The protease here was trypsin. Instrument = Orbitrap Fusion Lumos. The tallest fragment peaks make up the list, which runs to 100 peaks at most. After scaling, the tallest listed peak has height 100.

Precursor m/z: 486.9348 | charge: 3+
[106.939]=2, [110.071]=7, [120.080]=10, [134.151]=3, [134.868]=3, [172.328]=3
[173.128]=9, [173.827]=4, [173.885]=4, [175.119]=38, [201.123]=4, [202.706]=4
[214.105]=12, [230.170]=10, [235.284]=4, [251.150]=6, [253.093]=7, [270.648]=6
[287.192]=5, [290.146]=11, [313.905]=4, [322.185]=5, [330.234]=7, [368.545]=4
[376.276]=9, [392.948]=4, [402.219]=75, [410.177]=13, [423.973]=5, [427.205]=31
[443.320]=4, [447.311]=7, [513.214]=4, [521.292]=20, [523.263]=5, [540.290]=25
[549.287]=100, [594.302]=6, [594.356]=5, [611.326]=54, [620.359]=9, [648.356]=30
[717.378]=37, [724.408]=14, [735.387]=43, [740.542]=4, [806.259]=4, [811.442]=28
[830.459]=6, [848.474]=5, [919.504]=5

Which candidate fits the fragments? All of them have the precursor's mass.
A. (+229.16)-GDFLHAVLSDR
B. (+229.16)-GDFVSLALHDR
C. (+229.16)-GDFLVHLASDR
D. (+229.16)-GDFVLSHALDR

The answer is B. Count the b and y ions that match: 5 for A, 16 for B, 5 for C and 9 for D.

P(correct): 99%
Ions assigned: 175.119 y1; 290.146 y2; 427.205 y3; 214.105 y3^2; 540.290 y4; 270.648 y4^2; 611.326 y5; 724.408 y6; 811.442 y7; 287.192 b1; 402.219 b2; 549.287 b3; 648.356 b4; 735.387 b5; 848.474 b6; 919.504 b7; 410.177 y3-NH3; 523.263 y4-NH3; 594.302 y5-NH3; 717.378 b5-H2O; 830.459 b6-H2O; 521.292 a3; 620.359 a4; 173.128 int. SL-CO; 201.123 int. SL; 251.150 int. LH; 253.093 int. HD; 322.185 int. ALH; 110.071 imm. H; 120.080 imm. F; 230.170 tag ion